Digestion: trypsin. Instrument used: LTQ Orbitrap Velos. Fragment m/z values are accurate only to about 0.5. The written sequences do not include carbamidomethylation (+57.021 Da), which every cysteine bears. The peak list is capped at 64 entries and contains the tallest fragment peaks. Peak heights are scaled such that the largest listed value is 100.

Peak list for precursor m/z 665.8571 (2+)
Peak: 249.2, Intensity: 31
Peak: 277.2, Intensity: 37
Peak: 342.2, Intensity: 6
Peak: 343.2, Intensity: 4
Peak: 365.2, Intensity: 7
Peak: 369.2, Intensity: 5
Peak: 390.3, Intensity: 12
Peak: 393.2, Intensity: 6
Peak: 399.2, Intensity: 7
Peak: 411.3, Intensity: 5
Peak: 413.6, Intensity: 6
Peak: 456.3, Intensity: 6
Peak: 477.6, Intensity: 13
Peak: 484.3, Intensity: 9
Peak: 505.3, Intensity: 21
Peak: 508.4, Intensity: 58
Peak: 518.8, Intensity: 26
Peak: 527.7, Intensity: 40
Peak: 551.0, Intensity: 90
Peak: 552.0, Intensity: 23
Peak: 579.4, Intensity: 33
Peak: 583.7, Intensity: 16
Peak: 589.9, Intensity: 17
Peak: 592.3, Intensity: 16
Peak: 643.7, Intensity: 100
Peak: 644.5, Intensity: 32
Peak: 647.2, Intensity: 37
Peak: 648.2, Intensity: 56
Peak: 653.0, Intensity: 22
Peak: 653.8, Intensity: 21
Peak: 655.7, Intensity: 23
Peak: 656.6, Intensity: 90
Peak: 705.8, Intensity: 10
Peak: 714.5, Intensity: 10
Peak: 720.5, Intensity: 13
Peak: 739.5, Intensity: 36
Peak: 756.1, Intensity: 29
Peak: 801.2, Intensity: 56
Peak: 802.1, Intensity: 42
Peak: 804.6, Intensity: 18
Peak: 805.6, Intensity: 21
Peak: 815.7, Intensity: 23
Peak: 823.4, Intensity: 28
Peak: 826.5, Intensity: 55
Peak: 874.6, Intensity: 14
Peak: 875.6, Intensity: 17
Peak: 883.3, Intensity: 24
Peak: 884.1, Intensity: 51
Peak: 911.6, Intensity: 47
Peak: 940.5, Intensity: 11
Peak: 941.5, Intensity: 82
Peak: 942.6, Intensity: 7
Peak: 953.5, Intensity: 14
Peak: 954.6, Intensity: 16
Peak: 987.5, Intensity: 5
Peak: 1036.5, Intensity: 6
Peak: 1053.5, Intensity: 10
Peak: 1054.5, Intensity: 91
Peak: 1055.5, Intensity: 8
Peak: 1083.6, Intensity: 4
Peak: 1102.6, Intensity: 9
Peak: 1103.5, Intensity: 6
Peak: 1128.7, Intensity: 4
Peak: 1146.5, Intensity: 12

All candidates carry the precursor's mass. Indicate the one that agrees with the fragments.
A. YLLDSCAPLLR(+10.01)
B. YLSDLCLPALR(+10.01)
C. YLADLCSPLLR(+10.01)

Candidate A: YLLDSCAPLLR(+10.01).

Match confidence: very high
Identified fragments: 249.2 -> a2 | 277.2 -> b2 | 390.3 -> b3 | 411.3 -> y3 | 505.3 -> b4 | 508.4 -> y4 | 518.8 -> y9-H2O^2 | 527.7 -> y9^2 | 579.4 -> y5 | 592.3 -> b5 | 656.6 -> p-H2O^2 | 739.5 -> y6 | 823.4 -> b7 | 826.5 -> y7 | 941.5 -> y8 | 942.6 -> y8 M+1 | 1036.5 -> y9-H2O | 1054.5 -> y9 | 1055.5 -> y9 M+1 | 1128.7 -> b10-H2O | 1146.5 -> b10